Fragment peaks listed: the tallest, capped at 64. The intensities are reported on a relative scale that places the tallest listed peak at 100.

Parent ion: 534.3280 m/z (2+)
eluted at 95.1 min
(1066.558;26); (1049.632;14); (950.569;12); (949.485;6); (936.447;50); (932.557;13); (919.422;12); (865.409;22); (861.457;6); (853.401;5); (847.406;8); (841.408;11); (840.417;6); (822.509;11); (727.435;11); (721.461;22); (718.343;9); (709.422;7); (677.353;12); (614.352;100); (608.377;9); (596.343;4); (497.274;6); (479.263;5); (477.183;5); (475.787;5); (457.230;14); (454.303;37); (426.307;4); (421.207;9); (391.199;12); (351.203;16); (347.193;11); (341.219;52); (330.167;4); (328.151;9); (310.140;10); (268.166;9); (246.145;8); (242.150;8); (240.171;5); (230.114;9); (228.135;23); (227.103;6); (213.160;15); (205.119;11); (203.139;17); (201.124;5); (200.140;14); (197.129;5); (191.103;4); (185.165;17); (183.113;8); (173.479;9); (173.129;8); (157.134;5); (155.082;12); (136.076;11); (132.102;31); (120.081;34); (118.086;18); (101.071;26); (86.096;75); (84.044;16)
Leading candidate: VLQLPGLTQV (0.99)
Theoretical neutral mass: 1066.6386 Da
Error: +2.6 ppm
Share of listed intensity explained: 52%
Protein match: Small ribosomal subunit protein uS7m (MRPS7, Q9Y2R9)
Residues: 23-32
Observed mass: 1066.641 Da
Order not shown by the fragments: V1-L2, P5-G6
Assigned peaks: 84.04 immonium Q-NH3, 86.10 immonium L/I, 101.07 immonium Q, 118.09 y1, 155.08 int. PG, 185.17 a2, 213.16 b2, 230.11 int. TQ, 242.15 int. LQ, 246.15 y2, 268.17 int. LPG, 330.17 y3-NH3, 341.22 b3, 347.19 y3, 426.31 a4, 454.30 b4, 497.27 int. PGLTQ, 596.34 y6-H2O, 608.38 b6, 614.35 y6, 709.42 y7-H2O, 721.46 b7, 727.44 y7, 822.51 b8, 932.56 b9-H2O, 950.57 b9
Likely interfering peptide: NLYPETFAL, charge 2, m/z 534.28; its peaks: 132.10 y1, 203.14 y2, 228.14 b2, 391.20 b3, 677.35 y6, 718.34 b6, 840.42 y7, 865.41 b7, 936.45 b8

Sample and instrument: Organism of origin: Homo sapiens. Sample conditions: run type: fraction series; strain: SK-N-MC expressing HLA-A*02:01; material: cells; health: Ewing sarcoma; treatment: untreated; extract: HLA class I peptides (bb7.2 immunoprecipitation); fraction: 10. Enzyme: none (no digestion step). What were the spectra measured on? Orbitrap Fusion.